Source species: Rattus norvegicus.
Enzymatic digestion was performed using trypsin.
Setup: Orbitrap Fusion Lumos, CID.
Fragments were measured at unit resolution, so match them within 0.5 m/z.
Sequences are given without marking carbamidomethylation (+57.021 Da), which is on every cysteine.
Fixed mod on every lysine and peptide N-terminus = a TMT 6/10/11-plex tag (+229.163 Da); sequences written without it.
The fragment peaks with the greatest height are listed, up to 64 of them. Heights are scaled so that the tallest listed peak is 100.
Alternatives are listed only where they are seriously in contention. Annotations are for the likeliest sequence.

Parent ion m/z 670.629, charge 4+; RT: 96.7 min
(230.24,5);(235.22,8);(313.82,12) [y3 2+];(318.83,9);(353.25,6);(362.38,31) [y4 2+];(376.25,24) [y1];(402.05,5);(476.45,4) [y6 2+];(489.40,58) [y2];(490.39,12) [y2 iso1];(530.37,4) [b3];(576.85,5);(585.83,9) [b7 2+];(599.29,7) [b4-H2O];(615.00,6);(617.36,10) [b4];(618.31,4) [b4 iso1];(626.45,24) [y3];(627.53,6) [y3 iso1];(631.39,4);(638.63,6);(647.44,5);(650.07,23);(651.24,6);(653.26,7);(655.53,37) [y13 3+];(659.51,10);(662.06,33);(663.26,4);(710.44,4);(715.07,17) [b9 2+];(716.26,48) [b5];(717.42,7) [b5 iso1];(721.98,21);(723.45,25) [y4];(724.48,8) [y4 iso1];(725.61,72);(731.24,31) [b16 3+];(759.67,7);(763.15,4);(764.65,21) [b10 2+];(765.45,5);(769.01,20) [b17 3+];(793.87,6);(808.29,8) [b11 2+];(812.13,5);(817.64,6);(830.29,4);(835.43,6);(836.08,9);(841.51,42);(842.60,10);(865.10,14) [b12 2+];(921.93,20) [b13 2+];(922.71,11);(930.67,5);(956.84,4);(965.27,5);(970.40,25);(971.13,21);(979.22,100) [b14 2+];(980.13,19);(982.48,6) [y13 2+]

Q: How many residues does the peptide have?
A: Its length is 18 residues.

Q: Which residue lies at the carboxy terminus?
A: The residue is lysine (K).

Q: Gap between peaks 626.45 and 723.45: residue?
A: The spacing of 97.00 matches proline (P), whose residue mass is 97.05.

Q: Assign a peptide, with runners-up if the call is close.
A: {"ATQSVPKEEVSNNNPHLK": "99%"}

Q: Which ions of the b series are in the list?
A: b3, b4, b5, b7, b9, b10, b11, b12, b13, b14, b16 and b17.